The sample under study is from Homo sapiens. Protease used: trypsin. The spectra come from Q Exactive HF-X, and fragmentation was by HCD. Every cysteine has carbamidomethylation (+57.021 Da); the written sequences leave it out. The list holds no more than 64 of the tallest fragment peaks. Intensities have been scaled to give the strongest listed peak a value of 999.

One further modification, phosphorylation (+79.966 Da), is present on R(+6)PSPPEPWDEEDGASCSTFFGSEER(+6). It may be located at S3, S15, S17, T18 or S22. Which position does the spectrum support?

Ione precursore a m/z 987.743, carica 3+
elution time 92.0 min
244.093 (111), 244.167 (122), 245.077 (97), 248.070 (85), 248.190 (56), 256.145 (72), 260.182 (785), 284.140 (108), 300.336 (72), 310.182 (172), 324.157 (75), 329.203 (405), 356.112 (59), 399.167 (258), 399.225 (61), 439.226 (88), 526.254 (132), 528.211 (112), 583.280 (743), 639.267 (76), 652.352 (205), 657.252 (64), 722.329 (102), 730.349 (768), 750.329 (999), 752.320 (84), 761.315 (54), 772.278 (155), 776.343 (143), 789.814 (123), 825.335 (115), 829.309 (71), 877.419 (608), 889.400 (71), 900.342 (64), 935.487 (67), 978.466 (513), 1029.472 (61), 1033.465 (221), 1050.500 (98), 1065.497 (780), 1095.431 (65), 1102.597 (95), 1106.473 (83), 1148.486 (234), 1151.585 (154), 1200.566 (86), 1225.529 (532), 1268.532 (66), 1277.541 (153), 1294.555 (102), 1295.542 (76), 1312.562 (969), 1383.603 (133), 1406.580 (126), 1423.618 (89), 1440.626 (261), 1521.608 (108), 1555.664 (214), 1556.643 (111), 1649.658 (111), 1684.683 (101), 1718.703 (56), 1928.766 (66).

The modification is on S3: R(+6)PS(ph)PPEPWDEEDGASCSTFFGSEER(+6). Judged by b6 at 750.329, y11 at 1312.562 and y13 at 1440.626, the fit is to S3 and not to S15. Compatible with b6 at 750.329, y9 at 1065.497 and y11 at 1312.562: S3. Not compatible: S17. Checked against b6 at 750.329, y9 at 1065.497 and y11 at 1312.562: S3 fits, no fit for T18.

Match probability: 0.99
Ion assignments:
244.093,int. DGA
245.077,int. DE
248.070,int. SC
256.145,int. PW-28
260.182,b2
284.140,int. PW
310.182,y2
324.157,int. PPE
329.203,b3-98
399.167,int. PWD
439.226,y3
526.254,y4
528.211,int. EPWD
583.280,y5
639.267,b10^2+
652.352,b6-98
657.252,int. PWDEE
730.349,y6
750.329,b6
761.315,b12^2+
772.278,int. PWDEED
776.343,b14-98^2+
789.814,b13^2+
825.335,b14^2+
877.419,y7
935.487,b8-98
978.466,y8
1033.465,b8
1065.497,y9
1148.486,b9
1225.529,y10
1277.541,b10
1294.555,y11-18
1295.542,y11-17
1312.562,y11
1383.603,y12
1406.580,b11
1423.618,b12-98
1440.626,y13
1521.608,b12
1555.664,y14
1649.658,b14
1684.683,y15
1718.703,b15-18
1928.766,y17